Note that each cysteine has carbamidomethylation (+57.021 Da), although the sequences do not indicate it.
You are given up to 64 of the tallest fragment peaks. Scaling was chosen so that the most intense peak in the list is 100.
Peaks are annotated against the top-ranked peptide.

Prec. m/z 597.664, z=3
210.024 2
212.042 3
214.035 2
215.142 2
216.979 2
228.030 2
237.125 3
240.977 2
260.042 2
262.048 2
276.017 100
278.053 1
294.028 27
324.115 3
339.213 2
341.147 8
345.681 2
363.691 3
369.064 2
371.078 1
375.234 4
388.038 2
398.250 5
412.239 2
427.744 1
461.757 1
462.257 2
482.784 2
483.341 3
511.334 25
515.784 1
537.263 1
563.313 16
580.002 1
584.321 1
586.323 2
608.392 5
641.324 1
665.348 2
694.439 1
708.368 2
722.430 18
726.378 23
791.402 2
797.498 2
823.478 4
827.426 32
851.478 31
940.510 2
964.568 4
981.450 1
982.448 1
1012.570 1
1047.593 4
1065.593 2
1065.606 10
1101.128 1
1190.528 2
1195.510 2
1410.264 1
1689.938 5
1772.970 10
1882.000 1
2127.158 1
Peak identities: 375.234 = y3 | 563.313 = y5 | 726.378 = y6 | 363.691 = y6²⁺ | 827.426 = y7 | 940.510 = y8 | 398.250 = b3 | 511.334 = b4 | 608.392 = b5 | 722.430 = b6 | 851.478 = b7 | 964.568 = b8 | 482.784 = b8²⁺ | 1065.606 = b9 | 708.368 = y6-H2O | 461.757 = y8-H2O²⁺ | 1047.593 = b9-H2O | 483.341 = a4 | 694.439 = a6 | 823.478 = a7 | 341.147 = int PNE
Candidates: {"RLQLPNELTYSTLSR": "secure"}
Modifications: none; Molecular formula: C78H131N23O25; Calculated mass: 1789.9686 Da; Share of listed intensity explained: 49%; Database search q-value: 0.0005; Taxon: Saccharomyces cerevisiae; Stretches of unproven order: R1-Q3, S11-T12, L13-R15

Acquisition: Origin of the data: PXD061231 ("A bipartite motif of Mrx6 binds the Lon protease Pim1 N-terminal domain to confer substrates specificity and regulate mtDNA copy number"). The analysed material came from Saccharomyces cerevisiae. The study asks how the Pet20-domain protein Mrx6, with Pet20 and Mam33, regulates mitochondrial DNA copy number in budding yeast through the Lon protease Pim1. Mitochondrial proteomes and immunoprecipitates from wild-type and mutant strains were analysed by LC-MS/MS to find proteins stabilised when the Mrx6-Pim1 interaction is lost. Isolated mitochondria solubilised in urea/thiourea, reduced, alkylated, trypsin digested (or on-bead digestion after immunoprecipitation), C18 stage-tip desalting; nano-LC C18 90 min gradient on Impact II Q-TOF, data-dependent top-18 MS/MS. The sample: material: mitochondria. Digestion: trypsin. Source instrument: impact II. Fragments with a clear isotope pattern were recalculated as singly charged ions.